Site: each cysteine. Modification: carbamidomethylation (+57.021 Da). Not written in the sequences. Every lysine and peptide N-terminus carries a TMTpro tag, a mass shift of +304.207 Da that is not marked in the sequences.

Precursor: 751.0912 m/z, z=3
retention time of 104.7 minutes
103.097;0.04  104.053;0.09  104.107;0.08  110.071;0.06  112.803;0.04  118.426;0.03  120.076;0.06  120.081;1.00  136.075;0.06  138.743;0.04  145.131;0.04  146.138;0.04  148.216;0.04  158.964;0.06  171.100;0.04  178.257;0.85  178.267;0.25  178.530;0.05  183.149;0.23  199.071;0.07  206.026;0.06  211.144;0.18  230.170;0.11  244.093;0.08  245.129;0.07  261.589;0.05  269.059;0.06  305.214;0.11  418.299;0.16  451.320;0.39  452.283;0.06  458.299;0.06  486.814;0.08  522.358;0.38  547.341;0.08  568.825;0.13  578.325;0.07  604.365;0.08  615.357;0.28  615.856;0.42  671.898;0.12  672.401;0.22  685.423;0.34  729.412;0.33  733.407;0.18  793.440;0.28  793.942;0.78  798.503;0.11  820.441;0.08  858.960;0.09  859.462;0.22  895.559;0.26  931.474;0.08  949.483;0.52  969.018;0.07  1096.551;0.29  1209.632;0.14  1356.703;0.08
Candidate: LEGESEFLFPLYAK
Confidence in the match: 99%
Mods: only the fixed ones
Monoisotopic mass: 2250.2433 Da
Mass error: +3.8 ppm
Backbone bonds with an ion: 13 of 13
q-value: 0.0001
Source protein: Gamma-sarcoglycan (Sgcg, P82348)
Protein's organism: Mus musculus
Measured neutral mass: 2250.252 Da
Residues whose order the peaks leave open: none
Peak annotations: immonium F at 120.08; immonium Y at 136.08; int. PL-CO at 183.15; int. PL at 211.14; int. FP at 245.13; tag ion at 305.21; b1 at 418.30; y1 at 451.32; y2 at 522.36; b2 at 547.34; b3 at 604.37; y3 at 685.42; b4 at 733.41; y4 at 798.50; b5 at 820.44; y5 at 895.56; b6-H2O at 931.47; b6 at 949.48; b7 at 1096.55; b8 at 1209.63; b9 at 1356.70

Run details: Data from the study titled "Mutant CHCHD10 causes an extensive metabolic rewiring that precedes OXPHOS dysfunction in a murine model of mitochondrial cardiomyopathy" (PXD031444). The sample originates from Mus musculus. Conditions of this sample: material: heart. Cleavage enzyme: trypsin. Peptides were fragmented with HCD and the spectra were recorded on Orbitrap Fusion Lumos.